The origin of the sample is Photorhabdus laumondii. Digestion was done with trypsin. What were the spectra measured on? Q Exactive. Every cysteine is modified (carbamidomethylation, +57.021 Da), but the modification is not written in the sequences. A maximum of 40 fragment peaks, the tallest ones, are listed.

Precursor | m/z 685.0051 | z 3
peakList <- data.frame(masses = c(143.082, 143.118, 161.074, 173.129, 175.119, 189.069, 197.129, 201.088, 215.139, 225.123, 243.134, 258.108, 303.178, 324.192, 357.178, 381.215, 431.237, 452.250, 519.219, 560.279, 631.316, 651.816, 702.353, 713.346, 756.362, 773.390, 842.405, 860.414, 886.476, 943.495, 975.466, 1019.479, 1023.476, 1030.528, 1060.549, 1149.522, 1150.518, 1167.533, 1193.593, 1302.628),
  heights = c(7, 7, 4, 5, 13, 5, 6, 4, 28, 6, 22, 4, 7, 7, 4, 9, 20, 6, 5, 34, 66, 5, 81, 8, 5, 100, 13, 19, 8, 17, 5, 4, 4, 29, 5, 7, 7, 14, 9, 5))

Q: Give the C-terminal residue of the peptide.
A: R = arginine.

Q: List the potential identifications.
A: ELVGAENFYSGIAAAEQQR
Assignment confidence: 0.99

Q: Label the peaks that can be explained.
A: 143.082 int AA | 175.119 y1+ | 201.088 int AE | 215.139 a2+ | 225.123 b2-H2O+ | 243.134 b2+ | 258.108 int EQ | 303.178 y2+ | 324.192 b3-H2O+ | 357.178 int VGAE | 381.215 b4-H2O+ | 431.237 y3+ | 452.250 b5-H2O+ | 560.279 y4+ | 631.316 y5+ | 702.353 y6+ | 713.346 b7+ | 756.362 y7-NH3+ | 773.390 y7+ | 842.405 b8-H2O+ | 860.414 b8+ | 886.476 y8+ | 943.495 y9+ | 1023.476 b9+ | 1030.528 y10+ | 1149.522 b11-H2O+ | 1150.518 b11-H2O+ M+1 | 1167.533 b11+ | 1193.593 y11+

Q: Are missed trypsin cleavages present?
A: No.

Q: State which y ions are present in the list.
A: y1, y2, y3, y4, y5, y6, y7, y8, y9, y10 and y11.

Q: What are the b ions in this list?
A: b2, b7, b8, b9 and b11.

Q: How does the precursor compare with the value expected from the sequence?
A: Theoretical m/z = 685.0044, thus error = +1.1 ppm.